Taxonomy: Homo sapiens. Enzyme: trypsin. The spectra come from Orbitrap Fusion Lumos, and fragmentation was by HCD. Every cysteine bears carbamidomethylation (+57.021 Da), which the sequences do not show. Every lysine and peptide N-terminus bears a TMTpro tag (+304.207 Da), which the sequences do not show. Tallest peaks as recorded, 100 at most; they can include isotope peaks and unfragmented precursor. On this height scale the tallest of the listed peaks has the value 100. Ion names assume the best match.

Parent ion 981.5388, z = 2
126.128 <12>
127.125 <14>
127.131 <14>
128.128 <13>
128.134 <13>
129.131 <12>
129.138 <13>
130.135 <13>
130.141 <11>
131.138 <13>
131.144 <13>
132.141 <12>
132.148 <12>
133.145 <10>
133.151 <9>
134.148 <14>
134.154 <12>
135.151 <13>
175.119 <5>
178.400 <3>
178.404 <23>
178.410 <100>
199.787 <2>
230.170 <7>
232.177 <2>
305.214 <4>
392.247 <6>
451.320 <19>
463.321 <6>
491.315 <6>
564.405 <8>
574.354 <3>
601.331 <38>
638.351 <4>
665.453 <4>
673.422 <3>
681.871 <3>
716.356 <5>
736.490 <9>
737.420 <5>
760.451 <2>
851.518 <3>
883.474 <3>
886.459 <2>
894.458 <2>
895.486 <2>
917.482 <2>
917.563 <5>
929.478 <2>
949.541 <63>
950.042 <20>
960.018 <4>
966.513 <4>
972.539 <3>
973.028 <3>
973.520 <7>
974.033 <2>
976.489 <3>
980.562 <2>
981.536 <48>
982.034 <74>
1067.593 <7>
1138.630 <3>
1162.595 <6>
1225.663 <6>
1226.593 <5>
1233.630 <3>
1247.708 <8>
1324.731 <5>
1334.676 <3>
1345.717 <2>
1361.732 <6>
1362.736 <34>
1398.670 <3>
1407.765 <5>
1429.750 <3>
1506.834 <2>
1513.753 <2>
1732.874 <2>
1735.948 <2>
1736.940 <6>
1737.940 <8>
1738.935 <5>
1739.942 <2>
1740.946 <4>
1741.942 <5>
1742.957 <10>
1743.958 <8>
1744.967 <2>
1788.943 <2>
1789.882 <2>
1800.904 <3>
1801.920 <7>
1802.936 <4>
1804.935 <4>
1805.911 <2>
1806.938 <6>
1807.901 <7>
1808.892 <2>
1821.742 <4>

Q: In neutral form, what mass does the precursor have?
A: M = (m/z − 1.00728) × 2 = 1961.063 Da.

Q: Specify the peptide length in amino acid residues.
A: Number of residues: 13.

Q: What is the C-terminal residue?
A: Lysine, i.e. K.

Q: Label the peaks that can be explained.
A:
451.32	y1+ +K
564.41	y2+ +I
665.45	y3+ +T
736.49	y4+ +A
851.52	y5+ +D
1067.59	y7+ +SE
1138.63	y8+ +A
1225.66	y9+ +S
1324.73	y10+ +V
392.25	b1+ +S
491.32	b2+ +V
638.35	b3+ +M[Oxidation]
737.42	b4+ +V
895.49	b6+ +SA
1226.59	b9+ +SED
1398.67	b11+ +AT
1407.77	y11-CH4SO+
1506.83	y12-CH4SO+
574.35	b3-CH4SO+
673.42	b4-CH4SO+
760.45	b5-CH4SO+
1162.60	b9-CH4SO+
1233.63	b10-CH4SO+
1334.68	b11-CH4SO+
463.32	a2+
949.54	parent-CH4SO++
972.54	parent-H2O++
973.03	parent-NH3++
981.54	parent++
305.21	cleaved tag
126.13	reporter ion
127.13	reporter ion
127.13	reporter ion
128.13	reporter ion
128.13	reporter ion
129.13	reporter ion
129.14	reporter ion
130.14	reporter ion
130.14	reporter ion
131.14	reporter ion
131.14	reporter ion
132.14	reporter ion
132.15	reporter ion
133.15	reporter ion
133.15	reporter ion
134.15	reporter ion
134.15	reporter ion
135.15	reporter ion
950.04	parent-CH4SO++ isotope
982.03	parent++ isotope

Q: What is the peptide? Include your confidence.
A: SVM[Oxidation]VSASEDATIK (confidence 0.99)

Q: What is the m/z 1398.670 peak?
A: m/z 1398.670 is identified as b11+, representing the first 11 residues (SVMVSASEDAT), charge 1+.

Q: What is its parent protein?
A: Platelet-activating factor acetylhydrolase IB subunit beta (PAFAH1B1, P43034), residues 121 to 133.

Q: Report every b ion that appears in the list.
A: b1, b2, b3, b4, b6, b9 and b11.